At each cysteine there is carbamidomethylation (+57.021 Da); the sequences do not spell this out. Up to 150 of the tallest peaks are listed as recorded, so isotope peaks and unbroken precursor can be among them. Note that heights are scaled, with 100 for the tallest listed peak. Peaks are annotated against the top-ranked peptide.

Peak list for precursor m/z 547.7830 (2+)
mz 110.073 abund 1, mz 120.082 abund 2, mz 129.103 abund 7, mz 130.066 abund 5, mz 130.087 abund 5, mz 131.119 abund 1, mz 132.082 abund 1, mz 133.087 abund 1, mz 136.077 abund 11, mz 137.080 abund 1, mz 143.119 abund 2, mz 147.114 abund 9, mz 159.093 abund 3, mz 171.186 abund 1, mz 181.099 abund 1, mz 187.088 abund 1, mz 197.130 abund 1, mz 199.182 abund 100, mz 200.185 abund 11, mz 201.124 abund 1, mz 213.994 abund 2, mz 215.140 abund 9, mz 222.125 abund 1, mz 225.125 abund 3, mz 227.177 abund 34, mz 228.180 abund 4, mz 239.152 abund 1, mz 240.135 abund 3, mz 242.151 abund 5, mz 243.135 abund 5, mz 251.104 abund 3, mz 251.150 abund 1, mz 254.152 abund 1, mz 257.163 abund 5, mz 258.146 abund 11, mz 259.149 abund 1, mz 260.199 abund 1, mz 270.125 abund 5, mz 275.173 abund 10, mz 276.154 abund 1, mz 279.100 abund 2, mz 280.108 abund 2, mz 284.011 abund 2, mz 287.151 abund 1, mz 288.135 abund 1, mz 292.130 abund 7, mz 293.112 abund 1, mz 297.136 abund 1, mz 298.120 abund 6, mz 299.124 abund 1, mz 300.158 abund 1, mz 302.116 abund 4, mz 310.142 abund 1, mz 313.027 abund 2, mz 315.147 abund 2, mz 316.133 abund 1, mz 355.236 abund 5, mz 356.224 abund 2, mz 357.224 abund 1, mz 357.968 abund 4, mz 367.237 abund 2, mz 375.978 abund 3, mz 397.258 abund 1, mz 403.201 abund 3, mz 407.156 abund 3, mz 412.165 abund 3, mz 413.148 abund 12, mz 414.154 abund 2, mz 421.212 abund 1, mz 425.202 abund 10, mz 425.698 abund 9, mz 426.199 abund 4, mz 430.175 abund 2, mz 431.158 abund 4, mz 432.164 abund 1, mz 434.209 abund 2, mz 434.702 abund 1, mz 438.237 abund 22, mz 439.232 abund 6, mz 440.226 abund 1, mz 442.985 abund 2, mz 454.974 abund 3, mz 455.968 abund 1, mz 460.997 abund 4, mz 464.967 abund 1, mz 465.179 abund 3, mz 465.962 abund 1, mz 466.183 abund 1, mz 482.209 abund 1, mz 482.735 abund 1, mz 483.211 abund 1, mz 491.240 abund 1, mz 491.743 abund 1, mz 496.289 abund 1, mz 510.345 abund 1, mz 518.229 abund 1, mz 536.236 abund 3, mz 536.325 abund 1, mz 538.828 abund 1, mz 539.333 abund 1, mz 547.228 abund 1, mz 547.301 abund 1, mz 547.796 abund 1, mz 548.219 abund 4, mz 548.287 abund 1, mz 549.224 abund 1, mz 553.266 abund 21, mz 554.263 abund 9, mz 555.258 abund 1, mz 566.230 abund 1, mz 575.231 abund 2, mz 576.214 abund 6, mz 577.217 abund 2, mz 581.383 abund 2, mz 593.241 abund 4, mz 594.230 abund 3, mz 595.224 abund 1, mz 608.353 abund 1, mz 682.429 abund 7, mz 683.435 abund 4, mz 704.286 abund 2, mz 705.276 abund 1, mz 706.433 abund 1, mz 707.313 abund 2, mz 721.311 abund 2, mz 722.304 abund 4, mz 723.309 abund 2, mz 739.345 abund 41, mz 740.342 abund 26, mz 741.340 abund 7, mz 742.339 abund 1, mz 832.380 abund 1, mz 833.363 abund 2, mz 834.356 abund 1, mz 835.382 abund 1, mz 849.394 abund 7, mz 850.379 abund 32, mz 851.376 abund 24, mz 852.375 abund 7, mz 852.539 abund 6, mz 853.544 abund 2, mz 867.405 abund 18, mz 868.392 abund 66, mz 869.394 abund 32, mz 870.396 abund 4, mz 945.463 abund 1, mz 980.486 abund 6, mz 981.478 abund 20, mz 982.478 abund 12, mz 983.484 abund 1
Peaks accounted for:
147.114: y1
275.173: y2
438.237: y3
553.266: y4
739.345: y5
868.392: y6
434.702: y6 2+
981.478: y7
491.240: y7 2+
227.177: b2
356.224: b3
129.103: y1-H2O
130.087: y1-NH3
257.163: y2-H2O
258.146: y2-NH3
421.212: y3-NH3
536.236: y4-NH3
850.379: y6-H2O
425.698: y6-H2O 2+
199.182: a2
215.140: int(LQ(deam)-CO)
243.135: int(LQ(deam))
251.104: int(DY-CO)
279.100: int(DY)
288.135: int(Q(deam)W-CO)
292.130: int(YQ)
302.116: int(WD)
316.133: int(Q(deam)W)
407.156: int(DYQ)
431.158: int(Q(deam)WD)
465.179: int(WDY)
593.241: int(WDYQ)
136.077: imm Y
159.093: imm W
137.080: imm Y isotope
200.185: a2 isotope
228.180: b2 isotope
259.149: y2-NH3 isotope
426.199: y6-H2O 2+ isotope
432.164: int(Q(deam)WD) isotope
466.183: int(WDY) isotope
491.743: y7 2+ isotope
554.263: y4 isotope
740.342: y5 isotope
741.340: y5 2nd isotope
742.339: y5 3rd isotope
851.376: y6-H2O isotope
852.375: y6-H2O 2nd isotope
869.394: y6 isotope
870.396: y6 2nd isotope
982.478: y7 isotope
983.484: y7 2nd isotope
Peptide call: LLQ(deam)WDYQK (favoured, 65%) / LLQWDYQK via the M+1 peak (outside chance, 35%)
Protein match: T-complex protein 11-like protein 2 (TCP11L2, Q8N4U5) | Protein positions: 308-315 | Organism: Homo sapiens

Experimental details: The sample comes from Homo sapiens. Digest: trypsin. Frag. method: HCD.